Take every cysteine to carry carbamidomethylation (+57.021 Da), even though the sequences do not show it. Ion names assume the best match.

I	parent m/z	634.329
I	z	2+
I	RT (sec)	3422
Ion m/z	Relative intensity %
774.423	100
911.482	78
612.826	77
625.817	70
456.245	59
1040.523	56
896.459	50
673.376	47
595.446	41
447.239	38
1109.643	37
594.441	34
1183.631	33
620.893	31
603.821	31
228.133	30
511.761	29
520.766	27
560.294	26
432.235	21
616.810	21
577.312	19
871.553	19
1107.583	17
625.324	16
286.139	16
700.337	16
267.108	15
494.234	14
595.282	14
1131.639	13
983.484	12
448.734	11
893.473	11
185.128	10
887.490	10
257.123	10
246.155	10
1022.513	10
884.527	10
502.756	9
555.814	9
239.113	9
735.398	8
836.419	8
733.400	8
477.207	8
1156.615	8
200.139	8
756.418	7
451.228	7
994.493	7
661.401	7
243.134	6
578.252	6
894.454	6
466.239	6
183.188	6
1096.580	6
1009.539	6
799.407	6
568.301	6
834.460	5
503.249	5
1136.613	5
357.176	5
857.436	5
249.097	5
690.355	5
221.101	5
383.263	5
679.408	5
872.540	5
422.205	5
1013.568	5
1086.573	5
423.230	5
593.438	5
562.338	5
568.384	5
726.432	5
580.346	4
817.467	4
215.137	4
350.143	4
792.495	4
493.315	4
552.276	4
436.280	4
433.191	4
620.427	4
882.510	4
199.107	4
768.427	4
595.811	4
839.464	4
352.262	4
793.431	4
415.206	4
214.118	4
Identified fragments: 246.155: y2 +AR | 432.235: y3 +W | 560.294: y4 +Q | 673.376: y5 +I | 774.423: y6 +T | 911.482: y7 +H | 456.245: y7++ | 1040.523: y8 +E | 520.766: y8++ | 577.312: y9++ +I | 228.133: b2 +[Carbamyl]-AI | 357.176: b3 +E | 494.234: b4 +H | 595.282: b5 +T | 836.419: b7 +IQ | 415.206: y3-NH3 | 756.418: y6-H2O | 893.473: y7-H2O | 894.454: y7-NH3 | 447.239: y7-H2O++ | 568.301: y9-H2O++ | 690.355: b6-H2O | 200.139: a2 | 466.239: a4 | 625.324: prec-H2O++ | 625.817: prec-NH3++ | 215.137: int. TI | 221.101: int. HT-H2O | 239.113: int. HT | 243.134: int. IE | 249.097: int. EH-H2O | 267.108: int. EH
Sequence: [Carbamyl]-AIEHTIQWAR
Estimated confidence: 0.50
Runners-up: [Carbamyl]-AIEHTLQWAR (confidence 0.50)

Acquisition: This one is from Homo sapiens. Sample conditions: strain: BT-474; material: cultured breast cancer cells; extract: full proteome, hydrophilic strong anion exchange fractionation; fraction: 8. The data were collected using HCD fragmentation.